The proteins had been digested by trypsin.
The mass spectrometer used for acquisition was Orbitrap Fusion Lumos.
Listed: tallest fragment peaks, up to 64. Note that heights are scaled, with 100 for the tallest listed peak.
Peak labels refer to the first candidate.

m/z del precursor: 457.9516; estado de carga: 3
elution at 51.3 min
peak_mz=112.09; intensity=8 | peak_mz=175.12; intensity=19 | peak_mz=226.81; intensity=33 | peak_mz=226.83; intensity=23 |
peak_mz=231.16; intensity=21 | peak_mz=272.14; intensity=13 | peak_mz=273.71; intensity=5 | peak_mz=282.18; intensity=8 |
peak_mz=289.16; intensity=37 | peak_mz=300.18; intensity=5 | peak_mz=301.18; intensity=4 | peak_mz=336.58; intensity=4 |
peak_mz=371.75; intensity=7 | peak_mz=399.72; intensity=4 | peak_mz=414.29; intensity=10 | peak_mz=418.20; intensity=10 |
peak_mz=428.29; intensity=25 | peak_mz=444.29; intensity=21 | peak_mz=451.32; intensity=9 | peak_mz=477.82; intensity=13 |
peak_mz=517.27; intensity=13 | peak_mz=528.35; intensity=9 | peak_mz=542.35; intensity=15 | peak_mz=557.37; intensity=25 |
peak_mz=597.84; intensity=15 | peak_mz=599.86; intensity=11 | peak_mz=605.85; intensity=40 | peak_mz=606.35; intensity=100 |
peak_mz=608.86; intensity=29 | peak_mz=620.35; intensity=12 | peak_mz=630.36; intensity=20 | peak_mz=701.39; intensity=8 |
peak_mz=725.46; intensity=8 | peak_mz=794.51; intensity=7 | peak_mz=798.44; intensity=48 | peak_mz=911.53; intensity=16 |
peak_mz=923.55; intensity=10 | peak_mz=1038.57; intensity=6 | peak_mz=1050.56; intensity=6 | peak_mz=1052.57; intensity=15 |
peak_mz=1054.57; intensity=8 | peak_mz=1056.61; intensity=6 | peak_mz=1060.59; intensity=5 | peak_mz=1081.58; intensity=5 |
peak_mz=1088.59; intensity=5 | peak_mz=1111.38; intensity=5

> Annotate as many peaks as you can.
175.12: y1+, 289.16: y2+, 418.20: y3+, 517.27: y4+, 630.36: y5+, 701.39: y6+, 798.44: y7+, 399.72: y7++, 911.53: y8+, 231.16: b1++, 371.75: b4++, 428.29: b5++, 477.82: b6++, 542.35: b7++, 272.14: y2-NH3+, 557.37: b2-NH3+, 725.46: b4-NH3+, 282.18: int. IPA, 112.09: immonium R-NH3

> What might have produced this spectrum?
1) [+304.2071]-RIPALVENR - 0.99